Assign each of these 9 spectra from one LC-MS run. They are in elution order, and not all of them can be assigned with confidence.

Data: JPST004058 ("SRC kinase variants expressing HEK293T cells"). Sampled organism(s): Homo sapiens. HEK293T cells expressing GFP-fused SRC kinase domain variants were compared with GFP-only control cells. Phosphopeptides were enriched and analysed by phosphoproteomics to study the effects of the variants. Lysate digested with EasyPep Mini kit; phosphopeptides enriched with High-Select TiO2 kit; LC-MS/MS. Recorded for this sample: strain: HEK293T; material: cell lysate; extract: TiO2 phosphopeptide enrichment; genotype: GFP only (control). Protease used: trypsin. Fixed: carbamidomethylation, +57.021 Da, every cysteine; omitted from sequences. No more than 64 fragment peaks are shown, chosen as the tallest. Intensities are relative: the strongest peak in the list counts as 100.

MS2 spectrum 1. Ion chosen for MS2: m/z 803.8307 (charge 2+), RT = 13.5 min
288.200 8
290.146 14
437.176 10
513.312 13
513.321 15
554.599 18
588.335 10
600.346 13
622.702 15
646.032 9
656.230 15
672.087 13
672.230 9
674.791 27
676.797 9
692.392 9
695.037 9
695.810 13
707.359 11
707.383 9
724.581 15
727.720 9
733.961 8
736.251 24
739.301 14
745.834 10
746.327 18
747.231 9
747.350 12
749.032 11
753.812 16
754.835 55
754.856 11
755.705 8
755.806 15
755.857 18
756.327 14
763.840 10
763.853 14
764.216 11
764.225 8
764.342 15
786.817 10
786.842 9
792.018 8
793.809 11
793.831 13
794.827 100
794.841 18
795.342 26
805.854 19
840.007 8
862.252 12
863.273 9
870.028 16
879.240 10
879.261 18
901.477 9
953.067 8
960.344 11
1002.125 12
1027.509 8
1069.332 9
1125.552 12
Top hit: EESHS(+79.97)NDQSPQIR - 75% or EES(+79.97)HSNDQSPQIR - 25%
Assigned peaks under the best match:
ion	m/z
y2	288.200
y4	513.312
y5	600.346
y11++	674.791
y12++	739.301
precursor-H3PO4++	754.835
b6	764.225
precursor-H2O++	794.827
b7	879.261

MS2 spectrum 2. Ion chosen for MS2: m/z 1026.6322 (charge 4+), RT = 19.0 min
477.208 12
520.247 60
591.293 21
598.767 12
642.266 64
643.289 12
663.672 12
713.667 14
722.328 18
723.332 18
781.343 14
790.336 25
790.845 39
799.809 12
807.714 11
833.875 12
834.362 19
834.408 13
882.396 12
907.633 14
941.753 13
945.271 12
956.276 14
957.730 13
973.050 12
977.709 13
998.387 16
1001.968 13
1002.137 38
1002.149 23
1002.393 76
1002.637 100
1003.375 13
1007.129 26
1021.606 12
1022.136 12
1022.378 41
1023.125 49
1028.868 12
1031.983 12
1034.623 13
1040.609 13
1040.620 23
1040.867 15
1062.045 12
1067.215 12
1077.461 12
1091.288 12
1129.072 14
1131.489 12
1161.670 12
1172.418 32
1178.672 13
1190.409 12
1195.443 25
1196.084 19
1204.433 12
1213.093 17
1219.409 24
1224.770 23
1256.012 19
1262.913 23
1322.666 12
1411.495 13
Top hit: HNSDAHSTTSSASPAQS(+79.97)PCYSNQSDDGSDT(+79.97)EMASGSNR - 10% or HNSDAHSTTSSASPAQSPCYS(+79.97)NQSDDGSDT(+79.97)EMASGSNR - 10% or HNSDAHSTTSSASPAQSPCYSNQSDDGS(+79.97)DT(+79.97)EMASGSNR - 10% or HNSDAHSTTSSASPAQSPCYSNQS(+79.97)DDGSDT(+79.97)EMASGSNR - 5%
Assigned peaks under the best match:
ion	m/z
y5	520.247
y6	591.293
b13++	642.266
y7	722.328
b16-H2O++	781.343
b16++	790.336
b16++ M+1	790.845
precursor-H3PO4++++	1002.137
b19++	1002.393
precursor-H2O++++	1022.136
precursor-NH3++++	1022.378
b33+++	1195.443
y22++	1262.913

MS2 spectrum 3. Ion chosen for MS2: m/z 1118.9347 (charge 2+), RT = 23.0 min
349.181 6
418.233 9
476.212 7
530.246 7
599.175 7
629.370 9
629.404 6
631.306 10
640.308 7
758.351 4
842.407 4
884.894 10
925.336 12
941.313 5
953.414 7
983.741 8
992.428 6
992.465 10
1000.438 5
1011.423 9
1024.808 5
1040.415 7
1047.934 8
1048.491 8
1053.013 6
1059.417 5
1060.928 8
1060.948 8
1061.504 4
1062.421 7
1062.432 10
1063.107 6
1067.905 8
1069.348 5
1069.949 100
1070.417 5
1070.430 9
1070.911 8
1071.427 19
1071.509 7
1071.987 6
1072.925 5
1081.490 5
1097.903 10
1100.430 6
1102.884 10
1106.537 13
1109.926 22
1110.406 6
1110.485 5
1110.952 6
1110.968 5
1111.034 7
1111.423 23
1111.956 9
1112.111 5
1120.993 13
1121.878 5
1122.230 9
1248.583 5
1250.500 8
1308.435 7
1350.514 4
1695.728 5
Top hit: DS(+79.97)TSQHDDDNISTTSGFSSR - 35% or DSTS(+79.97)QHDDDNISTTSGFSSR - 25% or DST(+79.97)SQHDDDNISTTSGFSSR - 15% or DSTSQHDDDNIS(+79.97)TTSGFSSR - 10%
Assigned peaks under the best match:
ion	m/z
y3	349.181
b5	599.175
y6	640.308
y8	842.407
precursor-H3PO4++	1069.949
precursor-H2O++	1109.926
precursor-NH3++	1110.406
b11	1308.435

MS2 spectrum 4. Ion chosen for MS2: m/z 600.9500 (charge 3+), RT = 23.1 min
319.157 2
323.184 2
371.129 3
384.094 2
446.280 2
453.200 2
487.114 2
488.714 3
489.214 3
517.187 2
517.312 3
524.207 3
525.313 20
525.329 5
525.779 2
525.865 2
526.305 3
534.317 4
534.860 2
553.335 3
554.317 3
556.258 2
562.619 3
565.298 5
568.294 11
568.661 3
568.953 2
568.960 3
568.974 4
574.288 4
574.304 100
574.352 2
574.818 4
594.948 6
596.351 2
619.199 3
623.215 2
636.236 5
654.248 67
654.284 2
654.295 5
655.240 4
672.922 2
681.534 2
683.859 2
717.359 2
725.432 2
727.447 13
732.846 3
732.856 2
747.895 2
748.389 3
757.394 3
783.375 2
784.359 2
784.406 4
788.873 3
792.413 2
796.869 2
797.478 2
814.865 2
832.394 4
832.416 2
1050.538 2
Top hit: HAQDSDPRS(+79.97)PTLGIAR - 90%
Assigned peaks:
ion	m/z
b9-H3PO4++	488.714
b9-H3PO4++ M+1	489.214
y10-H3PO4++	525.313
y9++	525.779
internal PTLGIA	553.335
y10-H2O++	565.298
precursor-H3PO4+++	568.294
y10++	574.304
precursor-H2O+++	594.948
b6-H2O	636.236
b6	654.248
y13-H3PO4++	683.859
y7	727.447
y13++	732.846
y14++	796.869
y15++	832.394
y9	1050.538

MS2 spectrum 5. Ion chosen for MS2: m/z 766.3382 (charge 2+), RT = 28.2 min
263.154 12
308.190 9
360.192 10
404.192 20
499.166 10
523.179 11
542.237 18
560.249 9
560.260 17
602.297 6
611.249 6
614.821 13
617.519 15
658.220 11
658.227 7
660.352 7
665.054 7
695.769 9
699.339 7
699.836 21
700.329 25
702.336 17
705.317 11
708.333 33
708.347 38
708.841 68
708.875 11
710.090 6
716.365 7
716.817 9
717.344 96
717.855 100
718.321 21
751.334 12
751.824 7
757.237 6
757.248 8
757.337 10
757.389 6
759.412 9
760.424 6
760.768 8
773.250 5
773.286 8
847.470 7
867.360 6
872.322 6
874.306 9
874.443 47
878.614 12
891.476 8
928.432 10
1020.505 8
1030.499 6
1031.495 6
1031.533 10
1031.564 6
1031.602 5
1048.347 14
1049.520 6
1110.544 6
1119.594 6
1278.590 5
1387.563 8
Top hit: RNFELVDSS(+79.97)PCK - 65% or RNFELVDS(+79.97)SPCK - 25%
Assigned peaks under the best match:
ion	m/z
y3	404.192
y5-H3PO4	560.249
y5	658.227
b5	660.352
precursor-H3PO4++	717.344
precursor-H2O++	757.337
b6	759.412
y6	773.250
y7	872.322
b7	874.443
b9-H3PO4	1030.499
b9-H3PO4 M+1	1031.495

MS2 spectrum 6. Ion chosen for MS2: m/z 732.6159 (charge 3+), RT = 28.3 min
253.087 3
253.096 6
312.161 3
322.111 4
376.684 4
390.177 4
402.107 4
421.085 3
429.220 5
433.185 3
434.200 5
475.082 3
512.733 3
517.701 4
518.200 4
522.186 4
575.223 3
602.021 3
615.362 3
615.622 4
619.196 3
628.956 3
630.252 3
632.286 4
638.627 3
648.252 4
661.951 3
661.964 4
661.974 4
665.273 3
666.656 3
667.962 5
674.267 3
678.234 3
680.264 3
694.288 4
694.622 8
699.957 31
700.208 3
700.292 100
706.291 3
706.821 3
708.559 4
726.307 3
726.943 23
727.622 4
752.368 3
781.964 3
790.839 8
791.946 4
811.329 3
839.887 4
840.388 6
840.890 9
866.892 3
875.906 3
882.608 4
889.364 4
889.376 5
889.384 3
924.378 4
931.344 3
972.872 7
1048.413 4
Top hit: DHS(+79.97)PTPSVFNS(+79.97)DEERYR - 85%
Assigned peaks:
ion	m/z
b2	253.096
y4++	312.161
b3-H3PO4	322.111
y5++	376.684
y6++	434.200
y7++	517.701
y7++ M+1	518.200
y9++	648.252
precursor-H3PO4+++	699.957
precursor-NH3+++	726.943
y5	752.368
y14-H3PO4++	839.887
y14-H3PO4++ M+1	840.388
y14-H3PO4++ M+2	840.890
b9	1048.413

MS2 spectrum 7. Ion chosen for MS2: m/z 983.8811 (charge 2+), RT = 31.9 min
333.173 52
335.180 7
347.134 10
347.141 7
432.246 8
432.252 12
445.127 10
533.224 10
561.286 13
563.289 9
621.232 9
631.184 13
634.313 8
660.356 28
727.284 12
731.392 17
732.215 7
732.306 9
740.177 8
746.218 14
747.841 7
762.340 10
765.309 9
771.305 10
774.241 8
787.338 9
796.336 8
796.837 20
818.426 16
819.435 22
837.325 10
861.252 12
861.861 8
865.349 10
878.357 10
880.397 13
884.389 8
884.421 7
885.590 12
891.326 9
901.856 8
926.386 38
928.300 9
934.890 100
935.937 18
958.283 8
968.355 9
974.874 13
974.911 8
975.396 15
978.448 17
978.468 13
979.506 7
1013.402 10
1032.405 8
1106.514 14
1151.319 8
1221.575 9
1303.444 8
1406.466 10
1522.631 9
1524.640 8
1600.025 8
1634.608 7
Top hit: NYS(+79.97)WDDQCSAVEVGEK - 99%
Assigned peaks:
ion	m/z
y3	333.173
b3-H3PO4	347.134
y4	432.246
b4-H3PO4	533.224
y5	561.286
b4	631.184
y6	660.356
y7	731.392
b5	746.218
y14-H3PO4++	796.336
y8	818.426
b6	861.252
b7-H3PO4	891.326
precursor-H3PO4++	934.890
precursor-H2O++	974.874
y9	978.448
y10	1106.514
b11	1406.466
y13	1522.631
b13	1634.608

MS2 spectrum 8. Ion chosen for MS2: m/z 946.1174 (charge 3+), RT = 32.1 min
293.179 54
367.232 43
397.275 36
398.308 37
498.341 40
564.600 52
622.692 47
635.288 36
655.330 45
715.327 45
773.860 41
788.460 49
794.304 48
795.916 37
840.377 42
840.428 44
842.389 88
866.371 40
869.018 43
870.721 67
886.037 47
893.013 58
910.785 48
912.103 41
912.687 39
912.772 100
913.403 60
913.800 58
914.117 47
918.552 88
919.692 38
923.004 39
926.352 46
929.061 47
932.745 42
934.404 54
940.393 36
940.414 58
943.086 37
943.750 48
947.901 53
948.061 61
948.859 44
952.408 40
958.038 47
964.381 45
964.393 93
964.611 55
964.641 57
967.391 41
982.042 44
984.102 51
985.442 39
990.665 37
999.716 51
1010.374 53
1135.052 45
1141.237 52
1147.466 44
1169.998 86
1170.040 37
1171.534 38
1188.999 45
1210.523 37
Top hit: LLGLTPPEGGAGDRSEEEAS(+79.97)STEKPTK - 20% or LLGLTPPEGGAGDRSEEEASS(+79.97)TEKPTK - 20% or LLGLTPPEGGAGDRSEEEASST(+79.97)EKPTK - 10% or LLGLTPPEGGAGDRSEEEASSTEKPT(+79.97)K - 10%
Assigned peaks under the best match:
ion	m/z
b4	397.275
b17++	840.428
y25+++	870.721
y8-NH3	940.393
y22++	1169.998
y23-H3PO4++	1171.534

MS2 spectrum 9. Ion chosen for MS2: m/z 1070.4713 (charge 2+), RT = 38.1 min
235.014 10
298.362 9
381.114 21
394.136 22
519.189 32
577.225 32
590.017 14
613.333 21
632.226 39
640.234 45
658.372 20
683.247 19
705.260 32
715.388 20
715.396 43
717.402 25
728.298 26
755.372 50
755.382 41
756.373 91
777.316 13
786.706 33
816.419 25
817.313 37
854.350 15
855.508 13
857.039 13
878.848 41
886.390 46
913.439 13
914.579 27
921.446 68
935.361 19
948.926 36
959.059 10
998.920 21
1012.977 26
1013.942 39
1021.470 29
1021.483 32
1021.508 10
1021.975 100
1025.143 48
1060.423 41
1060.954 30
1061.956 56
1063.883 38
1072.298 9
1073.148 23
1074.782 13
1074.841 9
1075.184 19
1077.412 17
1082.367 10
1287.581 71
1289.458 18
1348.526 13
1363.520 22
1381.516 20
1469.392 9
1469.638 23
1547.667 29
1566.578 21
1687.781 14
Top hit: NVS(+79.97)PEFVPCEGEGGFGLHK - 60%
Assigned peaks:
ion	m/z
b3	381.114
y6	658.372
y7	715.388
b7-H3PO4	755.372
precursor-H3PO4++	1021.470
precursor-NH3++	1061.956
y12	1287.581